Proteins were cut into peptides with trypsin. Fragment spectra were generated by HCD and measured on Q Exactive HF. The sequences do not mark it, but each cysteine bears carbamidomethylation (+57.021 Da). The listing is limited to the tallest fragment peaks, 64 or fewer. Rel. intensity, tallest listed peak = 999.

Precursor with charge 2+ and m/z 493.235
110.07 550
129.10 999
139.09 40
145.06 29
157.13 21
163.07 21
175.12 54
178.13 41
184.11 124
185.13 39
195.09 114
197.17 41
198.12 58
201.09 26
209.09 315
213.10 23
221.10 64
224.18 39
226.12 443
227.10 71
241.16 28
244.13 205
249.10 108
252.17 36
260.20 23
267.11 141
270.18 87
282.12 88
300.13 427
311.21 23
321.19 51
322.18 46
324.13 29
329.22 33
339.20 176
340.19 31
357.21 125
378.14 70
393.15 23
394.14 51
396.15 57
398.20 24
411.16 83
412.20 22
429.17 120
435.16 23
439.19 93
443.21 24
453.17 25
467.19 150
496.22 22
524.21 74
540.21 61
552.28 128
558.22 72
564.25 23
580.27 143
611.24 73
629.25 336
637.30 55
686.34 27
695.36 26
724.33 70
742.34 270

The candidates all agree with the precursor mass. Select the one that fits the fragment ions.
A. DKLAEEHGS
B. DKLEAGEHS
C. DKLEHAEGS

Choose A, DKLAEEHGS. The b and y ions that match come to 10 for A, 5 for B and 6 for C.

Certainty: very strong
Ions assigned: y2 at 163.07 | y3 at 300.13 | y4 at 429.17 | y5 at 558.22 | y6 at 629.25 | y7 at 742.34 | b2 at 244.13 | b3 at 357.21 | b6 at 686.34 | b7++ at 412.20 | y2-H2O at 145.06 | y3-H2O at 282.12 | y4-H2O at 411.16 | y5-H2O at 540.21 | y6-H2O at 611.24 | y7-H2O at 724.33 | b2-H2O at 226.12 | b2-NH3 at 227.10 | b3-H2O at 339.20 | b3-NH3 at 340.19 | a3 at 329.22 | int LA-CO at 157.13 | int LA at 185.13 | int HG at 195.09 | int AE at 201.09 | int EH-H2O at 249.10 | int EH at 267.11 | int EHG at 324.13 | int EEH-H2O at 378.14 | int EEH at 396.15 | int LAEE at 443.21 | int EEHG at 453.17 | int AEEH at 467.19 | immonium H at 110.07